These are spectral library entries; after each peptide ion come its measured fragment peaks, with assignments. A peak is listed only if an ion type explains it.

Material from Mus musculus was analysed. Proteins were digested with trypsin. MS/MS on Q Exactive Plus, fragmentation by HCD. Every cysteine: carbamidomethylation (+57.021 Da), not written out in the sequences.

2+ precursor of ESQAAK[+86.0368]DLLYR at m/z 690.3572
101.07 49 imm(Q)
102.05 15 a1
175.12 56 y1
198.09 15 SQ-H2O internal
199.07 19 b2-H2O
216.10 19 SQ internal
327.13 67 b3-H2O
338.18 37 y2
398.17 35 b4-H2O
451.26 27 y3
564.35 62 y4
573.32 16 y9-H2O(2+)
679.38 93 y5
893.51 83 y6
964.55 100 y7
1035.59 99 y8
Match confidence: 90%